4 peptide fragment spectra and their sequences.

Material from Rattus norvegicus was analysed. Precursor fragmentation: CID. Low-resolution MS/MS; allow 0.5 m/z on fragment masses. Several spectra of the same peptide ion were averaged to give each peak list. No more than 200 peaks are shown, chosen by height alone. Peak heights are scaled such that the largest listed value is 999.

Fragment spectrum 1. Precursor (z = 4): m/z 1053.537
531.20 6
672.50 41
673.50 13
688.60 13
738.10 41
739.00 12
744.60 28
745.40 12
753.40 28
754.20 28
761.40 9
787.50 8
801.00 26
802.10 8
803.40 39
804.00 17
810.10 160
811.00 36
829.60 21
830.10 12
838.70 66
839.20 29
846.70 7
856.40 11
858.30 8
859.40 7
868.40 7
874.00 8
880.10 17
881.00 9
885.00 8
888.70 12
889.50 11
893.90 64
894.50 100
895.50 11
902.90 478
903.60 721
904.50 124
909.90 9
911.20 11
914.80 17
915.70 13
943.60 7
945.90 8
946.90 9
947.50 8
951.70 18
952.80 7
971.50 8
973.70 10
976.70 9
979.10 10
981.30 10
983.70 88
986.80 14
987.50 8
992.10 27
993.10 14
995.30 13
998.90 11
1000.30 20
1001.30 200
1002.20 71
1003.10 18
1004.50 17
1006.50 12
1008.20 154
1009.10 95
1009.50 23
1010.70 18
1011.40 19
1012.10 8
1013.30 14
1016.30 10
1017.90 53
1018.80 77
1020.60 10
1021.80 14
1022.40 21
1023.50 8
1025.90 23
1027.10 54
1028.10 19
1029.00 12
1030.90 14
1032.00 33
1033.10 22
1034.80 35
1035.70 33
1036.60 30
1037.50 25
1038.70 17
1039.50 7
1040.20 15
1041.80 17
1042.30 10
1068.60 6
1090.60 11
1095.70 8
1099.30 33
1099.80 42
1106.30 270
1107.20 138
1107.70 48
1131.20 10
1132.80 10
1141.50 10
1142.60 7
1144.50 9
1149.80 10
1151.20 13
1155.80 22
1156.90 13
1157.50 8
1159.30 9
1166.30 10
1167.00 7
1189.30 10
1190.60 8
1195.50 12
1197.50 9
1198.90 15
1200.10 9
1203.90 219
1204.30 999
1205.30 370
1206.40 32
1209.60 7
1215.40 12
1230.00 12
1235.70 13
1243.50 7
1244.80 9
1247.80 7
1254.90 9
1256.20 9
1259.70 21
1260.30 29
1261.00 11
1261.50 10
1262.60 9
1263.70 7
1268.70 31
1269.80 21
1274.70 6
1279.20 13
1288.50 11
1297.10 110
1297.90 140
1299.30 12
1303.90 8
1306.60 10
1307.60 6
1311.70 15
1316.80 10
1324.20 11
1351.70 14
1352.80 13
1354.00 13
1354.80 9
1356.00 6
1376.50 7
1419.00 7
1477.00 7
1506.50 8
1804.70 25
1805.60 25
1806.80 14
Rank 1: EHARPVELESLDELGEPVPVPPGVGSEHGEPDLVIEVAGR [90%]
Formula: C184H292N50O63
Peak assignments: 1204.30 (y24++), 902.90 (b16++ or y27+++), 1106.30 (y22++), 1001.30 (b18++), 810.10 (b14++), 1008.20 (y20++), 1297.10 (y26++), 1099.30 (b20++), 1268.70 (y25++), 753.40 (b13++), 1804.70 (b16), 1805.60 (b16 isotope), 1155.80 (y23++), 1259.70 (y25-H2O++)

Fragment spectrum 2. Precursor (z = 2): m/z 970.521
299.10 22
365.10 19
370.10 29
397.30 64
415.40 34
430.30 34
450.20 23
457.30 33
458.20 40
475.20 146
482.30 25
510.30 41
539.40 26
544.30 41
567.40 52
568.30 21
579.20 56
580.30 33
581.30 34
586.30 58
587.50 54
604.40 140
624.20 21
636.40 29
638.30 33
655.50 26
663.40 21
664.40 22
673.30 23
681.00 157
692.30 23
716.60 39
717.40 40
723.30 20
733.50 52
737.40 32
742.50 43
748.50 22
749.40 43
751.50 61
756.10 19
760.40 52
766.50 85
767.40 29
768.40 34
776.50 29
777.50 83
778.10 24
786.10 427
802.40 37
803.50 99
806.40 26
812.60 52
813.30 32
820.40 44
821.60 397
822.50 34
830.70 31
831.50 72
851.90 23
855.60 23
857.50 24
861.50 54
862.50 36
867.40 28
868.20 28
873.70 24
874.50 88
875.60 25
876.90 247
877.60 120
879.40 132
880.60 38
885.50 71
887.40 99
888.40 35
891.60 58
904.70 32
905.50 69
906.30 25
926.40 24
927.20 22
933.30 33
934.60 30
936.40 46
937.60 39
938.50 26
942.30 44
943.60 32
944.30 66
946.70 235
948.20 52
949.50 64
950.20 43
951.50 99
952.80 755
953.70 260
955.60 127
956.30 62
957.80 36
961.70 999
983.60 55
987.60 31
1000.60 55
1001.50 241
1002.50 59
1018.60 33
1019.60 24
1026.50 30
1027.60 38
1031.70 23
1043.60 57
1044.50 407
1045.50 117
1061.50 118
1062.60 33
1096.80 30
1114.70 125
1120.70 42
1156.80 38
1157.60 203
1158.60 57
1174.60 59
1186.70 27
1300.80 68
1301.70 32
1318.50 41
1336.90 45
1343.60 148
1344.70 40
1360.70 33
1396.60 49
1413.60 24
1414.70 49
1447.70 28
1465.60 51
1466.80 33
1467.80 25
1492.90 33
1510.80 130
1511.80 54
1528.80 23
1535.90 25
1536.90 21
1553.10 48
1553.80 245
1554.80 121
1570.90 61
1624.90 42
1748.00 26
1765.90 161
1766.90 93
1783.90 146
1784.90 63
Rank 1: GLQAPLWIGLASEEGSRR [99%]
Formula: C85H138N26O26
Peak assignments: 961.70 (parent-H2O++), 786.10 (y14++), 1044.50 (y10-NH3), 821.60 (y15++), 1553.80 (y14-NH3), 1157.60 (y11-NH3), 1765.90 (b17), 681.00 (y12++), 1343.60 (y12-NH3), 475.20 (y4), 604.40 (y5), 879.40 (b8), 1554.80 (y14-NH3 isotope), 1061.50 (y10), 1045.50 (y10-NH3 isotope), 1766.90 (b17 isotope), 874.50 (b17-H2O++ or y8-NH3), 766.50 (b7), 1570.90 (y14), 1174.60 (y11), 586.30 (y5-H2O), 1158.60 (y11-NH3 isotope), 861.50 (b8-H2O), 820.40 (y7), 749.40 (b7-NH3), 1120.70 (b11), 458.20 (y4-NH3), 1344.70 (y12-NH3 isotope), 880.60 (b8 isotope), 802.40 (y7-H2O), 1062.60 (y10 isotope), 1360.70 (y12), 370.10 (b4), 767.40 (b7 isotope), 1447.70 (b14-H2O), 450.20 (b5-NH3), 299.10 (b3)

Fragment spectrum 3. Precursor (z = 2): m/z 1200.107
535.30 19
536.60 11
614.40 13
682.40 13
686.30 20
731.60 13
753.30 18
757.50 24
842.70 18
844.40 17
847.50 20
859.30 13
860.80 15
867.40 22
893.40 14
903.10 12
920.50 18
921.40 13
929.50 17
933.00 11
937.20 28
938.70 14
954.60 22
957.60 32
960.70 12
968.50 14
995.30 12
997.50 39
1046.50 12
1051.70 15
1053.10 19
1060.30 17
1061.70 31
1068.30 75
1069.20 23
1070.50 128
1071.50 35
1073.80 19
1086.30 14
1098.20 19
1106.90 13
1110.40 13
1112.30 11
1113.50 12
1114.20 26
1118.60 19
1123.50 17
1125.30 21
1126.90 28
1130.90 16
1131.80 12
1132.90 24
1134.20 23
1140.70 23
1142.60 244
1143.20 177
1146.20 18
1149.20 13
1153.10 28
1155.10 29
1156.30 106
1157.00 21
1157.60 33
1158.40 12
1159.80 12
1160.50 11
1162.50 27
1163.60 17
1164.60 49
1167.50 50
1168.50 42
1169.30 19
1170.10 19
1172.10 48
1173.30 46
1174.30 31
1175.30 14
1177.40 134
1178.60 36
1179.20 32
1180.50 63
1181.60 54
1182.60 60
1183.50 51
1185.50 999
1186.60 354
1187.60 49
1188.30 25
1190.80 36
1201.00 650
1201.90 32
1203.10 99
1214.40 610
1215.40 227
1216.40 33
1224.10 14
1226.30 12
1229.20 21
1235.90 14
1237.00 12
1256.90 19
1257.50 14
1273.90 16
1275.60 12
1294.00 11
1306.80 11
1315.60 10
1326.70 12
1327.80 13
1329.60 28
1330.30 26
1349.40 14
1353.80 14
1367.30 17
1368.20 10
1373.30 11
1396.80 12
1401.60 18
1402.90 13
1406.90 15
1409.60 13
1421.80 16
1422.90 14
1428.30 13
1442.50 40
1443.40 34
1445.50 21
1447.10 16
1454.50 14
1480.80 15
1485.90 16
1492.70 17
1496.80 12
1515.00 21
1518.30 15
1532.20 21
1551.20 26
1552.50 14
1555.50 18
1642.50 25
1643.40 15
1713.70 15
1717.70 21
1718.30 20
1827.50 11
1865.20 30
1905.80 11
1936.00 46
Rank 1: DRTSLLASILDPYSNAFAWMK [99%]
Formula: C109H167N27O32S
Peak assignments: 1185.50 (b11), 1214.40 (y10), 1186.60 (b11 isotope), 1142.60 (y20++), 1215.40 (y10 isotope), 1070.50 (b10), 1167.50 (b11-H2O), 1936.00 (b18), 1442.50 (y12), 1071.50 (b10 isotope), 1443.40 (y12 isotope), 1157.60 (a11), 1329.60 (y11), 867.40 (y7), 1445.50 (b13), 1717.70 (b16)

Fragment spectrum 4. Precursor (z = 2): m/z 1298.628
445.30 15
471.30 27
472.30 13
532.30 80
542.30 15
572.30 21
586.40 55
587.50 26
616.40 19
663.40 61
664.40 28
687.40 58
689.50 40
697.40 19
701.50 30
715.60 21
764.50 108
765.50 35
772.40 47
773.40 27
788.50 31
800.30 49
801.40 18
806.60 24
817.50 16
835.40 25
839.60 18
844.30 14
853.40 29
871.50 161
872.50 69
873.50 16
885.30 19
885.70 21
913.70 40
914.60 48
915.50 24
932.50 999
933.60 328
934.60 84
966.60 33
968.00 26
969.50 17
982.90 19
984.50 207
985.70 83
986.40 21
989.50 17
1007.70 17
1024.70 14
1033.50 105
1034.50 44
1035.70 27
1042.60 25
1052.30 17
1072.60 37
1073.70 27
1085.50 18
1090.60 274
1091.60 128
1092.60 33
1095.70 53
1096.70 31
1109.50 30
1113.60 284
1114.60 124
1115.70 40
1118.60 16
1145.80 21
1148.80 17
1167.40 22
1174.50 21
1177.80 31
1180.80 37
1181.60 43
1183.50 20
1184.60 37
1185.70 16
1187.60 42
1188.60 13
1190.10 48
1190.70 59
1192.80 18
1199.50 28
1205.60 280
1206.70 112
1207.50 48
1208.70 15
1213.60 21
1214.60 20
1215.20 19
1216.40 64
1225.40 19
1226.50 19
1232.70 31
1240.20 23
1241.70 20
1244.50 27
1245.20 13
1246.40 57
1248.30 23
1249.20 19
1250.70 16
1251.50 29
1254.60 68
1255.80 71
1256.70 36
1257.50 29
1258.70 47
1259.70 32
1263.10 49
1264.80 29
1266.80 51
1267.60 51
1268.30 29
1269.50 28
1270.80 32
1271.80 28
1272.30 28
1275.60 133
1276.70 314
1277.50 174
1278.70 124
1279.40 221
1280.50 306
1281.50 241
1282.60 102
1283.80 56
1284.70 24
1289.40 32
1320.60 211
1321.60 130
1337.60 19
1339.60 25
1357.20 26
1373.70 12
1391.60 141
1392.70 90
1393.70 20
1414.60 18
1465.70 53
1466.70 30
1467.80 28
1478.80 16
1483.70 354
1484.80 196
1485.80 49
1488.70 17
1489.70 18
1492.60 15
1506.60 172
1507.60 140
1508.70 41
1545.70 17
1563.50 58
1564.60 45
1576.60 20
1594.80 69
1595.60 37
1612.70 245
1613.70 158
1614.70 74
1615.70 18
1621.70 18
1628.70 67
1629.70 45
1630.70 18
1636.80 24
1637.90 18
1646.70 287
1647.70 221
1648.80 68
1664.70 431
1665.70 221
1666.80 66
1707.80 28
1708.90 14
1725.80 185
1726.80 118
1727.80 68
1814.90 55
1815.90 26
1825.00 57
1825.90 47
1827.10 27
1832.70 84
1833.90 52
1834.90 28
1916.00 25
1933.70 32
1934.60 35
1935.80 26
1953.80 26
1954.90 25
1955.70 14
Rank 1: APPIYTEVLEYDDGTPATMSQVAK [99%]
Formula: C115H178N26O40S
Peak assignments: 932.50 (y9), 1664.70 (b15), 1483.70 (y14), 933.60 (y9 isotope), 1276.70 (b11), 1646.70 (b15-H2O), 1113.60 (b10), 1205.60 (y12), 1090.60 (y11), 1612.70 (y15), 1647.70 (b15-H2O isotope), 1665.70 (b15 isotope), 1320.60 (y13), 984.50 (b9), 1484.80 (y14 isotope), 1725.80 (y16), 1277.50 (b11 isotope), 1506.60 (b13), 871.50 (b8), 1613.70 (y15 isotope), 1391.60 (b12), 1507.60 (b13 isotope), 1321.60 (y13 isotope), 1091.60 (y11 isotope), 1114.60 (b10 isotope), 1726.80 (y16 isotope), 1206.70 (y12 isotope), 764.50 (y7), 1033.50 (y10), 1392.70 (b12 isotope), 532.30 (y5), 872.50 (b8 isotope), 1594.80 (y15-H2O), 663.40 (y6), 1814.90 (b17-H2O), 1465.70 (y14-H2O), 772.40 (b7), 1258.70 (b11-H2O), 1034.50 (y10 isotope), 1187.60 (y12-H2O), 1072.60 (y11-H2O), 765.50 (y7 isotope), 966.60 (b9-H2O), 1259.70 (b11-H2O isotope), 853.40 (b8-H2O), 664.40 (y6 isotope), 1707.80 (y16-H2O), 773.40 (b7 isotope), 1073.70 (y11-H2O isotope), 1815.90 (b17-H2O isotope), 835.40 (y8), 1916.00 (b18-H2O), 1636.80 (a15), 445.30 (y4), 1708.90 (y16-H2O isotope)